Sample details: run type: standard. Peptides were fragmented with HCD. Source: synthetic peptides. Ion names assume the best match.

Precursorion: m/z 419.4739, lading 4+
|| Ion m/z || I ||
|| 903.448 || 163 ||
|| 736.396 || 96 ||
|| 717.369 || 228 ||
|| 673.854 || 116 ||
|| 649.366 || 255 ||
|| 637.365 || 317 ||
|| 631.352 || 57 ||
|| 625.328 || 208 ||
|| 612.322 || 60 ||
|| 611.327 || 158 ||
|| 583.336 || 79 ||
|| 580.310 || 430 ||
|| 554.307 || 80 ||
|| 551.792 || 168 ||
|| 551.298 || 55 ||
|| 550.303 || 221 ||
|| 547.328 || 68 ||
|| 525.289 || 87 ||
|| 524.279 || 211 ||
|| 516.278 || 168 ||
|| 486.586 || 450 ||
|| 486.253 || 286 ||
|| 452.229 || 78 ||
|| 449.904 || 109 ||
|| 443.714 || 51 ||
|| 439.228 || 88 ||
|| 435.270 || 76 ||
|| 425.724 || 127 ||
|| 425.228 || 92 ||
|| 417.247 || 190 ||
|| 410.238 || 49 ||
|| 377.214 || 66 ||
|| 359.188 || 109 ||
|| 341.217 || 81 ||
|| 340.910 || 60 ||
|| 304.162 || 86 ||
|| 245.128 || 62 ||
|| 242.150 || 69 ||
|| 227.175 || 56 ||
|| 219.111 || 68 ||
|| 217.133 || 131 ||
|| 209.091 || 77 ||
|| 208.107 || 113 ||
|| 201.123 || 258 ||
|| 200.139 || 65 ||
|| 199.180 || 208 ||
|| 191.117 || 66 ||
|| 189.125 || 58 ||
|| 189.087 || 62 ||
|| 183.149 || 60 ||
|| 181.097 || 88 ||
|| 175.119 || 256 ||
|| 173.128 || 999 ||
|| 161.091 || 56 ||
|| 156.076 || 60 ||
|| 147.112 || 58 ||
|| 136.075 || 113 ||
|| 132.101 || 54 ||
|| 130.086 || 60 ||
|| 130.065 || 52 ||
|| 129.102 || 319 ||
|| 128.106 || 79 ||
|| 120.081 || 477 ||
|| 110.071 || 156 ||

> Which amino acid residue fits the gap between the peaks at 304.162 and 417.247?
The gap is 113.085, which matches leucine or isoleucine (L/I), residue mass 113.084.

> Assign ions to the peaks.
y1	175.119
y2	304.162
y3	417.247
y4	580.310
y5	717.369
y5++	359.188
y6	903.448
y6++	452.229
y7++	516.278
y8++	551.792
y9++	625.328
y10++	673.854
b2	201.123
y6-NH3++	443.714
a2	173.128
internal FA-CO	191.117
internal AK	200.139
internal PF-CO	217.133
internal FA	219.111
internal LQ	242.150
internal PF	245.128
Imm-H	110.071
Imm-F	120.081
Imm-Y	136.075

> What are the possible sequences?
SLQPFAKWHYIER [very high]

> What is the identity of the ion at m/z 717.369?
m/z 717.369 represents y5, namely the last 5 residues (HYIER), charge 1+.

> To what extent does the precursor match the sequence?
We calculate m/z 419.4742, so the error is -0.8 ppm.

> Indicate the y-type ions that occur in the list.
y1, y2, y3, y4, y5, y6, y7, y8, y9 and y10.

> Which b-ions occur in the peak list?
b2.